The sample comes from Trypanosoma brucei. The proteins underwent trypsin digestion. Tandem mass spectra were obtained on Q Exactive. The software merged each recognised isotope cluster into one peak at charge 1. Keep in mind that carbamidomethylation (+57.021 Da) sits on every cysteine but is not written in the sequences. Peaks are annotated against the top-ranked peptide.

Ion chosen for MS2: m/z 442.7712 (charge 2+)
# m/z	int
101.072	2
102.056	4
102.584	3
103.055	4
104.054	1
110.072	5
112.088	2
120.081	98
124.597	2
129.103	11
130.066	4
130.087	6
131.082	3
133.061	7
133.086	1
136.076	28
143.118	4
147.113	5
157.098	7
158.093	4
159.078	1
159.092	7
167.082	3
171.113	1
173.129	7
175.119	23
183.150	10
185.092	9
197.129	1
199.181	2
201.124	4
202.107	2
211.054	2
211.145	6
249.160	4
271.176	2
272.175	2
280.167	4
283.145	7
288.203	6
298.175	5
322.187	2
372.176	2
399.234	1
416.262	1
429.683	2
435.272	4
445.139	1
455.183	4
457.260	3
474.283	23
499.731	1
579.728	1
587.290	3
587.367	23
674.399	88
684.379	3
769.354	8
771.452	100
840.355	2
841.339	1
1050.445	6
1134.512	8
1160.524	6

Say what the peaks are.
112.088 [Imm-R-NH3], 157.098 [int PS-CO], 158.093 [y1-NH3], 159.092 [Imm-W], 167.082 [int PS-H2O], 173.129 [int SL-CO], 175.119 [y1], 183.150 [a2], 185.092 [int PS], 201.124 [int SL], 211.145 [b2], 271.176 [y2-NH3], 280.167 [b3-H2O], 288.203 [y2], 298.175 [b3], 457.260 [y3-NH3], 474.283 [y3], 587.367 [y4], 674.399 [y5], 771.452 [y6]

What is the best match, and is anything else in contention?
LPSLWLR
Confidence: 99%

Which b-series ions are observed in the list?
b2 and b3.

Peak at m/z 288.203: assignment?
Assignment for m/z 288.203: y2, i.e. the last 2 residues (LR), charge 1+.

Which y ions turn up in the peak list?
y1, y2, y3, y4, y5 and y6.